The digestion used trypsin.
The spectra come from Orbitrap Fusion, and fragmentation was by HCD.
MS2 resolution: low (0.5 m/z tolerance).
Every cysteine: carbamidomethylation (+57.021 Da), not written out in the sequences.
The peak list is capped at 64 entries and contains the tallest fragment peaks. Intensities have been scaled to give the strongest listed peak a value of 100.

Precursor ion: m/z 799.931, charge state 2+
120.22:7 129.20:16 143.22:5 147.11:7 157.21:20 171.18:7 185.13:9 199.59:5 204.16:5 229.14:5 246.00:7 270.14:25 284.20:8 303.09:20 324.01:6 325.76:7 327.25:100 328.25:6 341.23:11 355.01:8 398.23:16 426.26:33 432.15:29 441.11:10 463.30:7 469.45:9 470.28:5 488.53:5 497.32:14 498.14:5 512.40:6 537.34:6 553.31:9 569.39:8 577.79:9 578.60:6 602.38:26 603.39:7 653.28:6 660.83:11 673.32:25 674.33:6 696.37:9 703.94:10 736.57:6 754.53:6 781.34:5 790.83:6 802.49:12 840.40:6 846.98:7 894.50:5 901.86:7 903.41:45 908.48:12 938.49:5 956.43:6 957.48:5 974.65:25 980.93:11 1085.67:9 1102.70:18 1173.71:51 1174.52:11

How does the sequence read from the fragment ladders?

With a charge of 2+, the precursor at m/z 799.931 amounts to 1597.847 Da as a neutral molecule.

Series: y; read from: C-terminus; start: water plus a proton (19.018):
y2 303.09: +284.07 = a gap (could be F + H, or H + M(+15.99), or K/Q + R, in either order)
y3 432.15: +129.06 = E
y5 602.38: +170.23 = a gap (could be A + V, or G + L/I, in either order)
y6 673.32: +70.94 = A
y7 802.49: +129.17 = E
y8 903.41: +100.92 = T
y9 974.65: +71.24 = A
y10 1102.70: +128.05 = K/Q
y11 1173.71: +71.01 = A
Taking the last y ion from MH+ leaves 425.14 = an unread stretch

Reading from the N-terminal end, the b series starts at a proton (1.007):
b? 157.21: +156.20 = a gap (could be R, or G + V, in either order)
b? 270.14: +112.93 = L/I
b? 327.25: +57.11 = G
b? 426.26: +99.01 = V
b? 497.32: +71.06 = A
b? 696.37: +199.05 = a gap (could be A + K/Q, in either order)

Putting the steps together: [156.20 Da]LGVA(K/Q)ATEA[170.23 Da]E[284.07 Da]. This is not a full sequence. Read L as L or I.

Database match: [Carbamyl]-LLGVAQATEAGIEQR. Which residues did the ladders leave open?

156.20 Da is [Carbamyl]-L, whose residues add up to 156.090.
170.23 Da is GI, whose residues add up to 170.106.
284.07 Da is QR, whose residues add up to 284.160.
Total: 1597.842 Da calculated, 1597.847 Da from the precursor.

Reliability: 90%
Assigned peaks: a_1 = 129.20, b_1 = 157.21, b_2 = 270.14, y_2 = 303.09, b_3 = 327.25, a_4 = 398.23, b_4 = 426.26, y_3 = 432.15, a_5 = 469.45, b_5 = 497.32, b_5 iso1 = 498.14, y_5 = 602.38, y_5 iso1 = 603.39, y_6 = 673.32, y_6 iso1 = 674.33, b_7 = 696.37, y_7 = 802.49, y_8 = 903.41, b_9-H2O = 908.48, y_9-H2O = 956.43, y_9 = 974.65, y_10-NH3 = 1085.67, y_10 = 1102.70, y_11 = 1173.71, y_11 iso1 = 1174.52